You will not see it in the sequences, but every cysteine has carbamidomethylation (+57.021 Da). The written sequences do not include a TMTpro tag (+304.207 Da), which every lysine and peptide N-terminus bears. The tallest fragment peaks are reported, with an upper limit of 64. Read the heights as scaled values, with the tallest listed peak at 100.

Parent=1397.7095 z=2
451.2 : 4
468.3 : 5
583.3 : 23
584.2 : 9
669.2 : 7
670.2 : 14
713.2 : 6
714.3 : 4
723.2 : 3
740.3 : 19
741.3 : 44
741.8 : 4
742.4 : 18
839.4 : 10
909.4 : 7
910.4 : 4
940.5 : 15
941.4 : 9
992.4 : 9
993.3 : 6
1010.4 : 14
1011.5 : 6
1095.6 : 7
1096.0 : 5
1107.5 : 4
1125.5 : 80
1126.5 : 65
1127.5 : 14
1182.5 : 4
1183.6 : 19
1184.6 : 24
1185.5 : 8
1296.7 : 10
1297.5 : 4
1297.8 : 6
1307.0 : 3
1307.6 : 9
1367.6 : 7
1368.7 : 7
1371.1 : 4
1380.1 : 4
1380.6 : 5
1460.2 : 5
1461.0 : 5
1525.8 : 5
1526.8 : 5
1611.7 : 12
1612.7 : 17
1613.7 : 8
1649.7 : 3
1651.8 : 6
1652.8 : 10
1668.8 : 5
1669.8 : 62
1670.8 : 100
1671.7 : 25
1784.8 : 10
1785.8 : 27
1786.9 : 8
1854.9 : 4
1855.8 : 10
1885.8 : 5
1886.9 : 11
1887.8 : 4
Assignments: y1 at 451.2 | y2 at 669.2 | y3 at 740.3 | y4 at 839.4 | y5 at 940.5 | y7 at 1183.6 | y8 at 1296.7 | y9 at 1367.6 | y11 at 1525.8 | y12 at 1612.7 | y13 at 1669.8 | y14 at 1784.8 | y15 at 1885.8 | b1 at 468.3 | b2 at 583.3 | b3 at 670.2 | b4 at 741.3 | b6 at 909.4 | b7 at 1010.4 | b8 at 1125.5 | b9 at 1182.5 | b14 at 1611.7 | b15 at 1668.8 | b16 at 1854.9 | y13-18 at 1651.8 | y13-17 at 1652.8 | b4-18 at 723.2 | b7-18 at 992.4 | b8-18 at 1107.5 | a4 at 713.2 | b2 13C at 584.2 | b6 13C at 910.4 | y5 13C at 941.4 | b7-18 13C at 993.3 | b7 13C at 1011.5 | y8 13C at 1297.5 | y9 13C at 1368.7 | y11 13C at 1526.8 | y12 13C at 1613.7
Shortlist:
* YDSAPATDGSGTALGWTVAW[+31.9898]K (very likely)
Modifications: dioxidation on W20
Chemical formula: C113[13C]14H190N26[15N]4O40
Precursor error: -2.2 ppm
Matched intensity: 57%
Backbone bonds with an ion: 18 of 20
Protein match: Streptavidin (P22629)
Location: 84-104
Protein's organism: Streptomyces avidinii
Residues whose order the peaks leave open: P5-A6, G11-T12

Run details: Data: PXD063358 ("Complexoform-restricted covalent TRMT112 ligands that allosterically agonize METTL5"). Material from Homo sapiens was analysed. The sample: strain: Ramos; material: cells; extract: streptavidin enrichment of probe-labelled proteins (protein-directed ABPP); method: TMT multiplex, MS3, Orbitrap; multiplexed conditions: DMSO or competitors FWG-1A, FWG-1B, FWG-2A, FWG-2B (50 µM, 3 h) followed by alkyne probes FWG-3A, FWG-3B, FWG-4A, FWG-4B (10 µM, 1 h); fraction: 09. Protease: trypsin. Fragmentation was done with CID. Expect fragment mass errors of up to 0.5 m/z.